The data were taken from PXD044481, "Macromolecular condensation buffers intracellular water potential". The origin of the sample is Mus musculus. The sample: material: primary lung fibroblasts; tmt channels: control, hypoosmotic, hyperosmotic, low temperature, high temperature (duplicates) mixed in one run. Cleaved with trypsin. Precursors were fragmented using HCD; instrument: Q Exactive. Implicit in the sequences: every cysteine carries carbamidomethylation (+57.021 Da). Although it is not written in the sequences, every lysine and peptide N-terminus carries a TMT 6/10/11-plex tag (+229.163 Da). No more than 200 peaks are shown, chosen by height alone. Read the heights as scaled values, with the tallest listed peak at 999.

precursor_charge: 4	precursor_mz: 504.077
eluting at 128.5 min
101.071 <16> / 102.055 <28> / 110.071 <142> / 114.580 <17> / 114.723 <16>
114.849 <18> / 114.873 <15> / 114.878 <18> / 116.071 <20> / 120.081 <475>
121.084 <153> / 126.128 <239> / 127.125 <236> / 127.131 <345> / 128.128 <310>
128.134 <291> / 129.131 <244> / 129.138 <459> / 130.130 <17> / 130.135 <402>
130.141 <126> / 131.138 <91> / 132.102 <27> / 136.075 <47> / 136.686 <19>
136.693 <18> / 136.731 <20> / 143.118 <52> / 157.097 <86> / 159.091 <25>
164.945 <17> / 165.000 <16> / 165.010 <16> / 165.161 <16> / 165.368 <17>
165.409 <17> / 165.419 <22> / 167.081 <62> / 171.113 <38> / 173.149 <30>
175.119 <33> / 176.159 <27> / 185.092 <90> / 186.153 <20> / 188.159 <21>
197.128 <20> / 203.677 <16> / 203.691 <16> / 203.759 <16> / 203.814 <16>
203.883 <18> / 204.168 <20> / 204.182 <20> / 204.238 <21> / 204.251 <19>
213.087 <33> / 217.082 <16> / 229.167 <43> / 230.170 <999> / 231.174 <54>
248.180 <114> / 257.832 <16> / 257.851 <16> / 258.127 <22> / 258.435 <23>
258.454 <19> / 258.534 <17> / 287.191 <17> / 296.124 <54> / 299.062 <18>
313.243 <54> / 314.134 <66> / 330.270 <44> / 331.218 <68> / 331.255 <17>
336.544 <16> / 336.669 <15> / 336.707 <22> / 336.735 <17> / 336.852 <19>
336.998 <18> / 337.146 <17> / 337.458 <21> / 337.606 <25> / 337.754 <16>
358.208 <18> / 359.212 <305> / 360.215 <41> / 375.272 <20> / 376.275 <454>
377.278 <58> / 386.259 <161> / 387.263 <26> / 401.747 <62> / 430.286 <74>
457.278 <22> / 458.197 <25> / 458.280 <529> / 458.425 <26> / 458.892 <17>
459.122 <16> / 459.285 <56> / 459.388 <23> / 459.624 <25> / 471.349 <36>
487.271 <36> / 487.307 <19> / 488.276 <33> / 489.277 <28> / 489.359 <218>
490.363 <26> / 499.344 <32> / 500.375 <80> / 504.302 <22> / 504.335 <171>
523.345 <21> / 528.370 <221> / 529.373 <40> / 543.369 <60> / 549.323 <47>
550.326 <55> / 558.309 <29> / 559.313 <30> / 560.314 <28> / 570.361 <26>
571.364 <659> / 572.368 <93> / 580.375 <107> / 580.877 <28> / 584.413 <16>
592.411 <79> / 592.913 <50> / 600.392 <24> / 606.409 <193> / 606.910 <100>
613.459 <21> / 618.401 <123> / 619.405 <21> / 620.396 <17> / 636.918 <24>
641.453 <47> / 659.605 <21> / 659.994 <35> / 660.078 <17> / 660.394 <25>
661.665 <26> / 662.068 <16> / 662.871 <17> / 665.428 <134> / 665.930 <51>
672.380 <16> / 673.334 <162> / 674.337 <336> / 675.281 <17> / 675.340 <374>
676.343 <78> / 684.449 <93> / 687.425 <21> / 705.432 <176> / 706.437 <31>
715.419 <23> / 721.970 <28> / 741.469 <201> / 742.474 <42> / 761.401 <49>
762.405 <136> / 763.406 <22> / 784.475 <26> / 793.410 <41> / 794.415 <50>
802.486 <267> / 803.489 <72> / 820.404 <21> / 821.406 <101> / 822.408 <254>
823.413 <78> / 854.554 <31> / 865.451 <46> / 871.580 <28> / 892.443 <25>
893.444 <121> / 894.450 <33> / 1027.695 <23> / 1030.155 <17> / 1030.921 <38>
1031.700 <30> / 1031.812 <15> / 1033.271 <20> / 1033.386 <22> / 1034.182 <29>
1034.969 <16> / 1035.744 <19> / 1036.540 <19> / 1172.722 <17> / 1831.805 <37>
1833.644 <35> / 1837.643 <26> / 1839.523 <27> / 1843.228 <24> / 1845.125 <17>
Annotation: 102.055 = immonium E | 126.128 = reporter | 127.125 = reporter | 127.131 = reporter | 128.128 = reporter | 128.134 = reporter | 129.131 = reporter | 129.138 = reporter | 130.130 = reporter | 130.135 = reporter | 130.141 = reporter | 131.138 = reporter | 230.170 = whole tag | 231.174 = whole tag iso1 | 296.124 = internal-PSE-H2O | 314.134 = internal-PSE | 331.218 = a1 | 359.212 = b1 | 360.215 = b1 iso1 | 376.275 = y1 | 377.278 = y1 iso1 | 401.747 = y5++ | 430.286 = a2 | 458.280 = b2 | 471.349 = y2-H2O | 489.359 = y2 | 490.363 = y2 iso1 | 528.370 = internal-GLK | 529.373 = internal-GLK iso1 | 543.369 = a3 | 571.364 = b3 | 572.368 = b3 iso1 | 580.375 = y6++ | 580.877 = y6++ iso1 | 600.392 = y3-H2O | 606.409 = b7++ | 606.910 = b7++ iso1 | 618.401 = y3 | 619.405 = y3 iso1 | 636.918 = y7++ | 641.453 = internal-LGLK | 665.428 = y8++ | 665.930 = y8++ iso1 | 684.449 = b4 | 687.425 = y4-H2O | 705.432 = y4 | 706.437 = y4 iso1 | 721.970 = y9++ | 741.469 = b5 | 742.474 = b5 iso1 | 784.475 = y5-H2O | 802.486 = y5 | 803.489 = y5 iso1 | 854.554 = b6
Suggested sequence: EVLLGLKPSEIK (0.99)
PTMs: only the fixed ones | Chemical formula: C85[13C]12H168N17[15N]3O24 | Calculated mass: 2012.2854 Da | Matched intensity: 58% | Protein's organism: Mus musculus | Residues whose order the peaks leave open: none